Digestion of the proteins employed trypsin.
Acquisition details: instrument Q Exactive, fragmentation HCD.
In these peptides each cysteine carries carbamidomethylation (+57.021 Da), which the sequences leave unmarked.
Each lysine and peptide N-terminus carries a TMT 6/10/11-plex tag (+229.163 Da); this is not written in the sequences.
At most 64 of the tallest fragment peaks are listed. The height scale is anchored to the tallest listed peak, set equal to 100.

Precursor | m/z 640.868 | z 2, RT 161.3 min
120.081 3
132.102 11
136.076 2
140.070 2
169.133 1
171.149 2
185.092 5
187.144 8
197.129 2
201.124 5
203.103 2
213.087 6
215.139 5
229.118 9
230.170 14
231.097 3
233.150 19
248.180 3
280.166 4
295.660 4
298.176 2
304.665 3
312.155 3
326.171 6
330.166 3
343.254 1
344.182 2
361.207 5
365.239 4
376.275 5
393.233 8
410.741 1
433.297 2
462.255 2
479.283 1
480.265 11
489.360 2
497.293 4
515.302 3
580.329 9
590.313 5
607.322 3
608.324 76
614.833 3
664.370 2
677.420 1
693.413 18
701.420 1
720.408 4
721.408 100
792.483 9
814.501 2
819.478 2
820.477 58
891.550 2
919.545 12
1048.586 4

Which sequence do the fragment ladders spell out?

Converting the precursor at m/z 640.868 (2+) to neutral mass gives 1279.721 Da.

b ions, from the N-terminus, starting at a proton (1.007):
b1 393.233: +392.226 = Y with the terminal +229.16
b2 480.265: +87.032 = S
b3 608.324: +128.059 = Q
b4 721.408: +113.084 = L/I
b5 820.477: +99.069 = V
b6 919.545: +99.068 = V
b7 1048.586: +129.041 = E
From the last b ion to the whole peptide (MH+, less water): 214.13 = a gap consistent with L/I + T

The steps fix YSQLVVE{214.13}, where a mass stands for residues that they leave open. Read L as L or I.

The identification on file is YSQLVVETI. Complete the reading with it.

TI accounts for the 214.13 gap (calc. 214.132).
The peptide's calculated mass is 1279.723 Da.

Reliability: confident, 99%
Peak annotations: y1 = 132.102; Imm-Y = 136.076; internal VE-CO = 201.124; internal ET-CO = 203.103; internal ET-H2O = 213.087; y2-H2O = 215.139; internal VE = 229.118; tag ion = 230.170; internal ET = 231.097; y2 = 233.150; internal VET-H2O = 312.155; internal VET = 330.166; y3-H2O = 344.182; a1 = 365.239; b1 = 393.233; b2-H2O = 462.255; b2 = 480.265; a3 = 580.329; b3-H2O = 590.313; b3 = 608.324; a4 = 693.413; b4 = 721.408; a5 = 792.483; b5 = 820.477; a6 = 891.550; b6 = 919.545; b7 = 1048.586